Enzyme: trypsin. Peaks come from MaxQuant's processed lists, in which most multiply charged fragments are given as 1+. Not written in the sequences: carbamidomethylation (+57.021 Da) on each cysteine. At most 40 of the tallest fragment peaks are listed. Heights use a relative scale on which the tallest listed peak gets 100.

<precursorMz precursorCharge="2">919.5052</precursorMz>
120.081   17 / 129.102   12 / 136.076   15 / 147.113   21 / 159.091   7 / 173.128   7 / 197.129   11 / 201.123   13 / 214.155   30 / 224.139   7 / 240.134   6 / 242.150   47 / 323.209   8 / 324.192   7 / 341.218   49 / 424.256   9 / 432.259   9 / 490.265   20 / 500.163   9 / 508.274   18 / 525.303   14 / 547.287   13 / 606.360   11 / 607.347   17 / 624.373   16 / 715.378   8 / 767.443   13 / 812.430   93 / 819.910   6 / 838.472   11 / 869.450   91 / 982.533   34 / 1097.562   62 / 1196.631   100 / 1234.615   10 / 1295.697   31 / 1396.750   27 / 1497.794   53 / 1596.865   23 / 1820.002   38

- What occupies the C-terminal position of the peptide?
  K, lysine.

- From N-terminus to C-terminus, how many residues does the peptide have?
  17 residues.

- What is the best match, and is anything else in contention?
  QLVTTVVDLGPPADWVK
Chance of being right: 99%

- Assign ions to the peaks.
    129.102 y1-H2O+
  147.113 y1+
  159.091 imm. W
  173.128 int VT-CO
  201.123 int VT
  214.155 a2+
  224.139 b2-H2O+
  242.150 b2+
  323.209 b3-H2O+
  324.192 b3-NH3+
  341.218 b3+
  424.256 b4-H2O+
  432.259 y3+
  525.303 b5-H2O+
  547.287 y4+
  624.373 b6-H2O+
  715.378 y6+
  812.430 y7+
  838.472 b8-H2O+
  869.450 y8+
  982.533 y9+
  1097.562 y10+
  1196.631 y11+
  1295.697 y12+
  1396.750 y13+
  1497.794 y14+
  1596.865 y15+